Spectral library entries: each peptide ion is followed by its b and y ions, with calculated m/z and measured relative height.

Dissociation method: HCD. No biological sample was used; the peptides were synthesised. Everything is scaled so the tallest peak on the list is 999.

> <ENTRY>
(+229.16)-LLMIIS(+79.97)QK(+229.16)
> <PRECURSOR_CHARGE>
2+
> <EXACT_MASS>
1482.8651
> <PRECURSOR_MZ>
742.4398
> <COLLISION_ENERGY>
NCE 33
peak 343.25 I=999 "b1" / peak 587.38 I=879 "b3" /
peak 456.34 I=739 "b2" / peak 376.28 I=649 "y1" /
peak 700.46 I=629 "b4" / peak 504.33 I=440 "y2" /
peak 813.55 I=320 "b5"
//

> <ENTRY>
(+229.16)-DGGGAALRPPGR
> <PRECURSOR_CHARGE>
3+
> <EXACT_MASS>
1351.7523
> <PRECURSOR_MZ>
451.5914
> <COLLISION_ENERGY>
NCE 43
peak 426.25 I=999 "y4" / peak 587.30 I=619 "b5" /
peak 516.26 I=470 "b4" / peak 175.12 I=460 "y1" /
peak 504.79 I=440 "y11(2+)" / peak 658.34 I=410 "b6" /
peak 329.19 I=260 "y3" / peak 345.20 I=130 "b1" /
peak 459.24 I=130 "b3" / peak 464.26 I=130 "b8(2+)" /
peak 213.63 I=100 "y4(2+)" / peak 771.42 I=60 "b7" /
peak 232.14 I=50 "y2" / peak 402.22 I=50 "b2" /
peak 589.83 I=50 "b11(2+)" / peak 348.22 I=30 "y6(2+)" /
peak 476.28 I=30 "y10(2+)" / peak 291.68 I=20 "y5(2+)" /
peak 383.74 I=20 "y7(2+)" / peak 419.26 I=20 "y8(2+)" /
peak 512.79 I=20 "b9(2+)" / peak 447.77 I=10 "y9(2+)" /
peak 582.35 I=10 "y5"
//

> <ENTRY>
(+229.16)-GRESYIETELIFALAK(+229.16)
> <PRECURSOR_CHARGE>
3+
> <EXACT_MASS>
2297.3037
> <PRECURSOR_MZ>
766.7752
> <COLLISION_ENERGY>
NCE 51
peak 376.28 I=999 "y1" / peak 447.31 I=709 "y2" /
peak 532.78 I=549 "b7(2+)" / peak 560.40 I=340 "y3" /
peak 631.43 I=260 "y4" / peak 411.72 I=250 "b5(2+)" /
peak 647.83 I=250 "b9(2+)" / peak 583.31 I=200 "b8(2+)" /
peak 330.19 I=190 "b4(2+)" / peak 822.43 I=190 "b5" /
peak 1064.56 I=180 "b7" / peak 468.26 I=170 "b6(2+)" /
peak 1294.65 I=160 "b9" / peak 287.19 I=150 "b1" /
peak 778.50 I=140 "y5" / peak 935.51 I=120 "b6" /
peak 222.15 I=90 "b2(2+)" / peak 659.37 I=90 "b4" /
peak 1165.61 I=90 "b8" / peak 443.29 I=80 "b2" /
peak 286.67 I=70 "b3(2+)"
//

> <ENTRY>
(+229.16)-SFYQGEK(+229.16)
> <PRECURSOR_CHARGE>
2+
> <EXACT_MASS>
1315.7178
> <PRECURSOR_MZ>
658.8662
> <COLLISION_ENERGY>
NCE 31
peak 376.28 I=999 "y1" / peak 562.34 I=959 "y3" /
peak 627.33 I=799 "b3" / peak 755.39 I=709 "b4" /
peak 690.40 I=689 "y4" / peak 853.46 I=689 "y5" /
peak 1000.53 I=689 "y6" / peak 317.20 I=679 "b1" /
peak 941.46 I=619 "b6" / peak 464.27 I=569 "b2"
//

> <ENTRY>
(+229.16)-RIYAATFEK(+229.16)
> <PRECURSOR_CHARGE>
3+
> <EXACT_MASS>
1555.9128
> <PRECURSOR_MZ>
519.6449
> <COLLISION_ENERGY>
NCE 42
peak 505.32 I=999 "y2" / peak 376.28 I=879 "y1" /
peak 652.39 I=539 "y3" / peak 193.64 I=250 "b1(2+)" /
peak 367.23 I=220 "b4(2+)" / peak 753.43 I=220 "y4" /
peak 331.71 I=210 "b3(2+)" / peak 402.75 I=210 "b5(2+)" /
peak 453.27 I=200 "b6(2+)" / peak 386.27 I=170 "b1" /
peak 733.46 I=170 "b4" / peak 804.49 I=110 "b5" /
peak 905.54 I=100 "b6" / peak 662.42 I=90 "b3" /
peak 824.47 I=90 "y5" / peak 591.33 I=80 "b8(2+)" /
peak 250.18 I=70 "b2(2+)" / peak 526.81 I=70 "b7(2+)" /
peak 499.36 I=40 "b2" / peak 895.51 I=40 "y6" /
peak 1181.65 I=40 "b8" / peak 326.70 I=20 "y3(2+)" /
peak 1052.61 I=20 "b7" / peak 1058.57 I=20 "y7" /
peak 1171.66 I=20 "y8"
//

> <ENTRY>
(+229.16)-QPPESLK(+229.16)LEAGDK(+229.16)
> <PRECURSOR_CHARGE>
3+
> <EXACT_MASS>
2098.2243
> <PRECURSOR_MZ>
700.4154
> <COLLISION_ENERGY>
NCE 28
peak 871.51 I=999 "y12(2+)" / peak 358.23 I=759 "b1" /
peak 376.28 I=300 "y1" / peak 822.98 I=210 "y11(2+)" /
peak 862.49 I=170 "b12(2+)" / peak 619.36 I=150 "y4" /
peak 861.49 I=120 "y6" / peak 709.93 I=100 "y9(2+)" /
peak 748.40 I=100 "y5" / peak 548.32 I=90 "y3" /
peak 619.88 I=60 "b7(2+)" / peak 740.94 I=60 "b9(2+)" /
peak 609.88 I=50 "y7(2+)" / peak 676.42 I=40 "b8(2+)" /
peak 774.46 I=40 "y10(2+)" / peak 455.28 I=30 "b2" /
peak 491.30 I=30 "y2" / peak 681.38 I=30 "b4" /
peak 666.42 I=20 "y8(2+)" / peak 768.41 I=20 "b5" /
peak 776.46 I=20 "b10(2+)" / peak 804.97 I=20 "b11(2+)" /
peak 1218.75 I=20 "y7" / peak 1644.96 I=10 "y11"
//

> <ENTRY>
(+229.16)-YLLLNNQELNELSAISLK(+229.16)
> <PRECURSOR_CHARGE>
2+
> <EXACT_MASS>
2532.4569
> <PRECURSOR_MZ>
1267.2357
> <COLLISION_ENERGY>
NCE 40
peak 506.32 I=999 "b2" / peak 619.40 I=899 "b3" /
peak 393.23 I=729 "b1" / peak 576.39 I=599 "y3" /
peak 376.28 I=509 "y1" / peak 732.49 I=410 "b4" /
peak 847.55 I=330 "y6" / peak 846.53 I=260 "b5" /
peak 489.36 I=240 "y2" / peak 689.48 I=220 "y4" /
peak 1217.67 I=210 "b8" / peak 760.51 I=170 "y5" /
peak 1088.63 I=150 "b7" / peak 1203.71 I=120 "y9" /
peak 1089.67 I=110 "y8" / peak 1316.80 I=80 "y10" /
peak 1573.84 I=80 "b11" / peak 1330.76 I=70 "b9" /
peak 1445.84 I=70 "y11" / peak 1444.80 I=60 "b10" /
peak 1687.94 I=40 "y13" / peak 1686.93 I=30 "b12" /
peak 1801.99 I=30 "y14" / peak 1773.96 I=20 "b13" /
peak 1915.07 I=10 "y15"
//

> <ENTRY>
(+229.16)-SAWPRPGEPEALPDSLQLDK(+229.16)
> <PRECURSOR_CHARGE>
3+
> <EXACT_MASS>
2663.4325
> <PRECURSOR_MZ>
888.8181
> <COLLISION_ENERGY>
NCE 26
peak 376.28 I=999 "y1" / peak 760.91 I=999 "b12(2+)" /
peak 866.95 I=999 "b14(2+)" / peak 555.80 I=500 "b8(2+)"
//

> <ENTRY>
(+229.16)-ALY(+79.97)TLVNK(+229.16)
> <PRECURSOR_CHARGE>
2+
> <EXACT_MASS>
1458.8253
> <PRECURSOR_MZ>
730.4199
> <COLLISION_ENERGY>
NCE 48
peak 301.21 I=999 "b1" / peak 414.29 I=440 "b2" /
peak 376.28 I=260 "y1" / peak 490.32 I=260 "y2" /
peak 657.32 I=180 "b3" / peak 758.37 I=120 "b4" /
peak 589.39 I=100 "y3" / peak 702.47 I=50 "y4" /
peak 871.45 I=50 "b5" / peak 803.52 I=30 "y5" /
peak 970.52 I=10 "b6"
//

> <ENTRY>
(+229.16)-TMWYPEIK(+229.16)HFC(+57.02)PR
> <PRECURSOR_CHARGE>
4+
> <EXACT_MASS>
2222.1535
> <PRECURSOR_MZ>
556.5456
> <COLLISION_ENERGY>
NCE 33
peak 706.89 I=999 "y9(2+)" / peak 648.34 I=420 "b3" /
peak 471.59 I=310 "y9(3+)" / peak 462.26 I=230 "b2" /
peak 537.30 I=130 "y6(2+)" / peak 658.36 I=130 "y8(2+)" /
peak 593.84 I=120 "y7(2+)" / peak 811.40 I=120 "b4" /
peak 579.27 I=70 "y4" / peak 716.33 I=60 "y5" /
peak 788.42 I=50 "y10(2+)" / peak 358.67 I=40 "y5(2+)" /
peak 525.95 I=40 "y10(3+)" / peak 175.12 I=30 "y1" /
peak 396.23 I=30 "y7(3+)" / peak 432.20 I=30 "y3" /
peak 754.42 I=30 "b8(2+)" / peak 272.17 I=20 "y2" /
peak 331.22 I=20 "b1" / peak 548.97 I=10 "b9(3+)" /
peak 1037.50 I=10 "b6"
//

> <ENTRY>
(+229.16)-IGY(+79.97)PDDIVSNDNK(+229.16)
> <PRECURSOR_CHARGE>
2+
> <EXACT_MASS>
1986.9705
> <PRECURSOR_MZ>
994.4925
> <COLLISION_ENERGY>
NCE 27
peak 490.32 I=999 "y2" / peak 970.41 I=819 "b6" /
peak 1018.57 I=699 "y7" / peak 643.31 I=649 "b3" /
peak 343.25 I=609 "b1" / peak 855.39 I=529 "b5" /
peak 1498.67 I=460 "b11" / peak 1133.60 I=450 "y8" /
peak 806.42 I=440 "y5" / peak 1345.68 I=440 "y10" /
peak 1645.73 I=300 "y12" / peak 376.28 I=280 "y1" /
peak 1182.56 I=280 "b8" / peak 905.49 I=240 "y6" /
peak 400.28 I=180 "b2" / peak 605.35 I=120 "y3" /
peak 719.39 I=110 "y4" / peak 1083.50 I=100 "b7"
//

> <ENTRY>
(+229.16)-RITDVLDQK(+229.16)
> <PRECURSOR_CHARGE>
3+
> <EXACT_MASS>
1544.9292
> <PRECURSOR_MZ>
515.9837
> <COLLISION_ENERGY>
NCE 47
peak 358.22 I=999 "b4(2+)" / peak 715.43 I=310 "b4" /
peak 376.28 I=250 "y1" / peak 504.33 I=250 "y2" /
peak 619.36 I=160 "y3" / peak 193.64 I=100 "b1(2+)" /
peak 521.81 I=100 "b7(2+)" / peak 386.27 I=80 "b1" /
peak 300.71 I=40 "b3(2+)" / peak 407.75 I=40 "b5(2+)" /
peak 732.45 I=40 "y4" / peak 814.50 I=40 "b5" /
peak 600.40 I=30 "b3" / peak 1042.61 I=30 "b7" /
peak 464.29 I=20 "b6(2+)" / peak 831.51 I=20 "y5" /
peak 927.58 I=10 "b6"
//

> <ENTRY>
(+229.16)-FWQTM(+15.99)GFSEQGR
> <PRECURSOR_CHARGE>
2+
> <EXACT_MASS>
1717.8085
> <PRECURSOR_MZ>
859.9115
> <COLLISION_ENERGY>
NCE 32
peak 377.24 I=999 "b1" / peak 563.32 I=539 "b2" /
peak 691.38 I=500 "b3" / peak 360.20 I=480 "y3" /
peak 780.36 I=300 "y7" / peak 792.42 I=300 "b4" /
peak 175.12 I=240 "y1" / peak 1342.58 I=160 "y11" /
peak 576.27 I=120 "y5" / peak 1028.45 I=100 "y9" /
peak 232.14 I=90 "y2" / peak 489.24 I=90 "y4" /
peak 1156.51 I=90 "y10" / peak 723.34 I=80 "y6" /
peak 939.46 I=70 "b5" / peak 996.48 I=70 "b6" /
peak 1359.62 I=70 "b9" / peak 1143.55 I=60 "b7" /
peak 927.40 I=50 "y8" / peak 1230.58 I=30 "b8" /
peak 1544.70 I=30 "b11" / peak 1487.68 I=10 "b10"
//